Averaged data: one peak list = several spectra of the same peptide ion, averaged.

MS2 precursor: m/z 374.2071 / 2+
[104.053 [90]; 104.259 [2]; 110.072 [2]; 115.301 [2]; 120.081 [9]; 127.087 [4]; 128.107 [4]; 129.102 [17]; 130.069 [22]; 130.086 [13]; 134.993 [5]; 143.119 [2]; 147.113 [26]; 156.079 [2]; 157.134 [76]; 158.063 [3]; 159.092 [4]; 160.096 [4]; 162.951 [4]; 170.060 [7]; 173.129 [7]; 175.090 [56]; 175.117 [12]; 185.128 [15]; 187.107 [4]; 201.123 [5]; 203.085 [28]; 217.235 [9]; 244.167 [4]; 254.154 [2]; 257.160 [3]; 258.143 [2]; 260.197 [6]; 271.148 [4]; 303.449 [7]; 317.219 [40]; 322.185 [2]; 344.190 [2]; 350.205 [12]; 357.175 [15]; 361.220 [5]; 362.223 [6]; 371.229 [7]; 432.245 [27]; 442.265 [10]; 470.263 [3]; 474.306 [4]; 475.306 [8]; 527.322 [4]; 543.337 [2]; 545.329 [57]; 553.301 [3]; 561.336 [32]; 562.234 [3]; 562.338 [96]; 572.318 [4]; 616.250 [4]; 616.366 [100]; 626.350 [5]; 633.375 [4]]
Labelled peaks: 147.11: y1 +K, 260.20: y2 +L, 317.22: y3 +G, 432.25: y4 +D, 545.33: y5 +I, 616.37: y6 +A, 203.09: b2 +MA, 129.10: y1-H2O, 130.09: y1-NH3, 527.32: y5-H2O, 175.09: a2, 157.13: int(AI-CO), 185.13: int(AI), 357.18: int(AIDG), 104.05: immonium M
Best match: MAIDGLK
Assignment confidence: confident
Modifications: none; Chemical formula: C32H58N8O10S; Stretches of unproven order: none

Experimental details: The origin of the sample is Escherichia coli. MS/MS fragmentation: HCD.